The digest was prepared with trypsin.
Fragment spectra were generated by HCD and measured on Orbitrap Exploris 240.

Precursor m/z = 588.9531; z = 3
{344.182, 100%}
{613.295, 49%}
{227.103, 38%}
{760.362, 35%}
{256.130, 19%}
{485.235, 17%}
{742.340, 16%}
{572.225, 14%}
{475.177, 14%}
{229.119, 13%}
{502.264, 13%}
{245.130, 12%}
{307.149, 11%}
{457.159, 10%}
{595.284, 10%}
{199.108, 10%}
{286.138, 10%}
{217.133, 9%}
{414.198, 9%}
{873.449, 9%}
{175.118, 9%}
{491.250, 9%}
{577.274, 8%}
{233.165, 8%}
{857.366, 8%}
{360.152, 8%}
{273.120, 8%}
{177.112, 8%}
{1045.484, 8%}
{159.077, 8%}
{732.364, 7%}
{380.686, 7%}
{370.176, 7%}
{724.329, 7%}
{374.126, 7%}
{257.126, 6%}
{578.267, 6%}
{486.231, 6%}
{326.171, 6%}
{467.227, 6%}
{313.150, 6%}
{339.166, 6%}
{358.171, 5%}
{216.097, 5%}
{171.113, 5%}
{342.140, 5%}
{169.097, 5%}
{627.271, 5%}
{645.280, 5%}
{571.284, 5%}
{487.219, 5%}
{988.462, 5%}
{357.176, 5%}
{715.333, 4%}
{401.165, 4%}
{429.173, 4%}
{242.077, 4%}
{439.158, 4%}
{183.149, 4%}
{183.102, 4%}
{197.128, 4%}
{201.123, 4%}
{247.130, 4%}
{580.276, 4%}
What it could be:
  LSGFEPELMANLC[Carbamidomethyl]QR - fairly high, 90%
PTMs: carbamidomethylation on C13 | Molecular formula: C75H121N21O24S2 | Calculated mass: 1763.8335 Da | Intensity explained: 19% | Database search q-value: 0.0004 | Neutral mass: 1763.837 Da
Marked peaks:
m/z 613.295: b6-H2O
m/z 760.362: b7
m/z 742.340: b7-H2O
m/z 873.449: b8
m/z 175.118: y1
m/z 988.462: y8-NH3
m/z 201.123: b2